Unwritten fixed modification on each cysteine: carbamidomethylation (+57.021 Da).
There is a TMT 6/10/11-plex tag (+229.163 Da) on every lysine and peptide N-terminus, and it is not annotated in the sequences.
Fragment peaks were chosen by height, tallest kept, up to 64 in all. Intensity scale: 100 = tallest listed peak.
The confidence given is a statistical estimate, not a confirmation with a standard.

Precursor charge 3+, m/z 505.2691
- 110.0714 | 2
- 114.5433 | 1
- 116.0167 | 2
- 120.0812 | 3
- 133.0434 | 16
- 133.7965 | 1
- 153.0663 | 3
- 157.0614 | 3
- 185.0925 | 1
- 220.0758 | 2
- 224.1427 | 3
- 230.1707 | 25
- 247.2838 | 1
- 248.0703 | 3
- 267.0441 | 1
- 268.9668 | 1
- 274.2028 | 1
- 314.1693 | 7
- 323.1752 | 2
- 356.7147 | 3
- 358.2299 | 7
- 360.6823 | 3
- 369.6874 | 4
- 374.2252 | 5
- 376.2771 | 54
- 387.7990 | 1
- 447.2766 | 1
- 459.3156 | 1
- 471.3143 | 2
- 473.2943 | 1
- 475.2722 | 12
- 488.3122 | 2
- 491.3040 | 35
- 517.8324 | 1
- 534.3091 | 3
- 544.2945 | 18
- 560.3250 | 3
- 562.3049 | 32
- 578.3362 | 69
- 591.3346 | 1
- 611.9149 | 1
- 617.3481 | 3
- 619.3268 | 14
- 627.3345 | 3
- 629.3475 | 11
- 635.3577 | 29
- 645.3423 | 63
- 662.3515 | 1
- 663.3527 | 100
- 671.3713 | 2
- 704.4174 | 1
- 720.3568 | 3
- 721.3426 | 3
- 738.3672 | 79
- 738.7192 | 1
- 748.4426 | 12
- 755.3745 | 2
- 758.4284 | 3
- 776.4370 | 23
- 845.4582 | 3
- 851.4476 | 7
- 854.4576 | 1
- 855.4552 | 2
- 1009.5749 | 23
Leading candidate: GSTSTICSDK (0.99)
Modified residues: only the fixed ones
Chemical formula: C56[13C]8H110N14[15N]2O23S
Explained intensity: 84%
Backbone bonds with an ion: 8 of 9
Observed mass: 1512.785 Da
Residues the ladder does not order: G1-S2
Fragment matches:
y_1: 376.2771
y_2: 491.3040
y_3: 578.3362
y_4: 738.3672
y_4(2+): 369.6874
y_5: 851.4476
b_2: 374.2252
b_3: 475.2722
b_4: 562.3049
b_5: 663.3527
b_6: 776.4370
y_2-H2O: 473.2943
y_3-H2O: 560.3250
y_4-H2O: 720.3568
y_4-NH3: 721.3426
y_4-H2O(2+): 360.6823
b_4-H2O: 544.2945
b_5-H2O: 645.3423
b_6-H2O: 758.4284
a_3: 447.2766
a_4: 534.3091
a_5: 635.3577
a_6: 748.4426
int CS-CO: 220.0758
int CS: 248.0703
immonium C(cam): 133.0434
tag ion: 230.1707

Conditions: Sample: Mus musculus. This study develops SICyLIA-TMT, which labels reduced and reversibly oxidized cysteines with light and heavy iodoacetamide and multiplexes samples with TMT, to quantify cysteine oxidation and protein levels together. This part measures liver tissue from leptin-deficient obese ob/ob mice and lean wild-type mice without a carrier channel, with all samples mixed in one TMT set. Liver lysed in SDS buffer with light IAA; reversible oxidations reduced with DTT and alkylated with heavy IAA; TCA precipitation, Lys-C/trypsin digestion, TMT labelling, high-pH reverse-phase fractionation, nano-LC-MS/MS on Orbitrap Fusion Lumos; MaxQuant. Experimental condition: strain: C57BL/6J background; material: liver; tmt channels: wild type and ob/ob mouse livers. For digestion, trypsin was used. Note that the instrument was Orbitrap Fusion Lumos. Peaks come from MaxQuant's processed lists, in which most multiply charged fragments are given as 1+.